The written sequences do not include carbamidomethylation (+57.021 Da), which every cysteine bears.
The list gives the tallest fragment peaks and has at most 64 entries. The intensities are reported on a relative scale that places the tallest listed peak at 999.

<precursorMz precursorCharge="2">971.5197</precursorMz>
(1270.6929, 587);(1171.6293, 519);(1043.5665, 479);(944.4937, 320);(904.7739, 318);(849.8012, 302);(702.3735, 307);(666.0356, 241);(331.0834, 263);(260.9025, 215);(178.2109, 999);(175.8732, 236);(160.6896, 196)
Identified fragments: {"y7": 702.3735, "y9": 944.4937, "y10": 1043.5665, "y11": 1171.6293, "y12": 1270.6929}
Candidates:
1) MTSGPVVVQVLEGENAIAK (confidence 90%)
Chemical formula: C84H144N22O28S; Monoisotopic mass: 1941.0241 Da; Explained intensity: 44%; Cleavages seen: 5 of 18; Neutral mass: 1941.025 Da; Specificity: one end was not made by the enzyme; Order not fixed by the main ion series: M1-V7, L11-E12, G13-K19

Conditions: Enzyme used for proteolysis: trypsin. MS/MS on Orbitrap Fusion Lumos, fragmentation by HCD.